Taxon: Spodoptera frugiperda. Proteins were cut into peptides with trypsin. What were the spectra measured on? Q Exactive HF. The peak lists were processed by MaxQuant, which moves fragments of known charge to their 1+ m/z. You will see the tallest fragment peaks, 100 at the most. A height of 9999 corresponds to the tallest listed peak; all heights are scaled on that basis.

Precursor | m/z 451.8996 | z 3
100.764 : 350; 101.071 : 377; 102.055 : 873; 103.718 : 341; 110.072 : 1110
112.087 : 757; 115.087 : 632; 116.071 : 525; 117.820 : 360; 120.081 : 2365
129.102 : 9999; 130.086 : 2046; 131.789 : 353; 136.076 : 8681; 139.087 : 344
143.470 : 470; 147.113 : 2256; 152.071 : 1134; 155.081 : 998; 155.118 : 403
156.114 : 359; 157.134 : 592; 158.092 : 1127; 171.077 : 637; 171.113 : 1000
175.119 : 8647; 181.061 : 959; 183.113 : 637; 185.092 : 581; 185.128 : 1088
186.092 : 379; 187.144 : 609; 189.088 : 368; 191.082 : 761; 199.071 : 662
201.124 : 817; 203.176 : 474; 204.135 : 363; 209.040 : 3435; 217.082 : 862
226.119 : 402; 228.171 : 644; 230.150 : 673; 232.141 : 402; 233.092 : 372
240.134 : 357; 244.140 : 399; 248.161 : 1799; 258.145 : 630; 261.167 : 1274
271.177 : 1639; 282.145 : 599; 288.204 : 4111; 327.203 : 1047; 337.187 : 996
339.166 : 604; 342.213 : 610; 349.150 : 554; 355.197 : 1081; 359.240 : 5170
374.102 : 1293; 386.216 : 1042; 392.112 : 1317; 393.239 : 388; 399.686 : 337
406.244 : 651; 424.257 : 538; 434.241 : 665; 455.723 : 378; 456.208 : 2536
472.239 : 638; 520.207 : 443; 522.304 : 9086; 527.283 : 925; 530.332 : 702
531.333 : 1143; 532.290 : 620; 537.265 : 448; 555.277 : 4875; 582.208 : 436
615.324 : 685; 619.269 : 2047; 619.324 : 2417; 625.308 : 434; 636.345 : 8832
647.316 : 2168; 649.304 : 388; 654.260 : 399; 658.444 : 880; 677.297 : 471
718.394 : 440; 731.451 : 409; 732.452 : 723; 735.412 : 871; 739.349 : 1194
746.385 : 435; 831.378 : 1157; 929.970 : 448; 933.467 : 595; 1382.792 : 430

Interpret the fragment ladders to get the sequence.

Precursor record: m/z 451.8996 | charge 3+ | neutral mass 1352.677 Da.

y series | from C-terminus | start H2O + H+ (19.018):
y1 175.119: +156.101 = R
y2 288.204: +113.085 = L/I
y3 359.240: +71.036 = A
y4 522.304: +163.064 = Y
y5 636.345: +114.041 = N
y6 735.412: +99.067 = V
Interval from the last y ion to the full peptide (MH+): 618.27 = a gap (residues unknown)

From the N-terminus, the b series, with one proton (1.007) as its origin:
b2 228.171: +227.164 = a gap that could be K + V
b4 472.239: +244.068 = a gap that could be D + E
b5 619.269: +147.030 = M(+15.99)

Together the steps give [227.164 Da][244.068 Da]M(+15.99)VNYALR, with each open stretch written as its mass. Any L could be I.

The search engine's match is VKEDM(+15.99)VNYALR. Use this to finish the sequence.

227.164: VK, 227.163 by calculation
244.068: ED, 244.070 by calculation
Its calculated mass is 1352.676 Da, and the precursor gives 1352.677.

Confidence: almost certain, 98%
Peak identities:
m/z 102.055: imm E
m/z 112.087: imm R-NH3
m/z 136.076: imm Y
m/z 157.134: internal-AL-CO
m/z 158.092: y1-NH3
m/z 175.119: y1
m/z 185.128: internal-AL
m/z 228.171: b2
m/z 230.150: internal-KE-CO
m/z 240.134: internal-KE-H2O
m/z 258.145: internal-KE
m/z 271.177: y2-NH3
m/z 288.204: y2
m/z 342.213: y3-NH3
m/z 349.150: internal-NYA
m/z 359.240: y3
m/z 374.102: internal-EDM(+15.99)-H2O
m/z 392.112: internal-EDM(+15.99)
m/z 472.239: b4
m/z 520.207: internal-KEDM(+15.99)
m/z 522.304: y4
m/z 555.277: b5-CH4SO
m/z 619.269: b5
m/z 619.324: y5-NH3
m/z 636.345: y5
m/z 718.394: y6-NH3
m/z 735.412: y6